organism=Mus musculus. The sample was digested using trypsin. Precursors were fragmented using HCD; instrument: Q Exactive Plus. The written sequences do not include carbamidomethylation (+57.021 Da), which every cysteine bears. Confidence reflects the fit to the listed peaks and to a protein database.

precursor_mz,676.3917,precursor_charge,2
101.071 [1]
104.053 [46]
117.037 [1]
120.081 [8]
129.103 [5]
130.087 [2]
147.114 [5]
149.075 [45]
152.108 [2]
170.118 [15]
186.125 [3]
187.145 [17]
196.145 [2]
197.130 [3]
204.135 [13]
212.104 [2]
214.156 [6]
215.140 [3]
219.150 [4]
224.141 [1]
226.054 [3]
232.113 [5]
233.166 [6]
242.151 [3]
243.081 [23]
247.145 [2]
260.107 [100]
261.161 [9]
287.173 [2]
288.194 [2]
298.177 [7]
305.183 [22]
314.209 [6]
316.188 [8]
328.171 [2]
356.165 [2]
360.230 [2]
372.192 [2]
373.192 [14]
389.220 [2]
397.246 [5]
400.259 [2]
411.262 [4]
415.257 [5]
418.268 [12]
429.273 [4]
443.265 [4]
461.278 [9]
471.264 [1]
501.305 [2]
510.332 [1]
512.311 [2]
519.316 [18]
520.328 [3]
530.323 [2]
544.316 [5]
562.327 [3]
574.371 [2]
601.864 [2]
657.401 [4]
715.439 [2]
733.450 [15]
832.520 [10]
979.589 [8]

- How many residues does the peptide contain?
  11 amino acid residues.

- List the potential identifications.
  MQIFVK[+86.0368]TLTGK
ID confidence: strong, 90%

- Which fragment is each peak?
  {"101.071": "immonium Q", "104.053": "immonium M", "120.081": "immonium F", "129.103": "y1-H2O", "130.087": "y1-NH3", "147.114": "y1", "186.125": "y2-H2O", "187.145": "int. TL-CO", "197.130": "int. TL-H2O", "204.135": "y2", "214.156": "int. QI-CO", "215.140": "int. TL", "219.150": "int. FV-CO", "232.113": "a2", "233.166": "int. IF-CO", "242.151": "int. QI", "243.081": "b2-NH3", "247.145": "int. FV", "260.107": "b2", "261.161": "int. IF", "287.173": "y3-H2O", "288.194": "int. K[+86.0368]T-CO", "298.177": "int. K[+86.0368]T-H2O", "305.183": "y3", "314.209": "int. VK[+86.0368]", "316.188": "int. K[+86.0368]T", "356.165": "b3-NH3", "360.230": "int. IFV", "373.192": "b3", "389.220": "int. QIF", "397.246": "int. VK[+86.0368]T-H2O", "400.259": "y4-H2O", "411.262": "int. K[+86.0368]TL-H2O", "415.257": "int. VK[+86.0368]T", "418.268": "y4", "429.273": "int. K[+86.0368]TL", "461.278": "int. FVK[+86.0368]", "501.305": "y5-H2O", "519.316": "y5", "530.323": "int. K[+86.0368]TLT", "562.327": "int. FVK[+86.0368]T", "601.864": "y10-H2O^2", "715.439": "y6-H2O", "733.450": "y6", "832.520": "y7", "979.589": "y8"}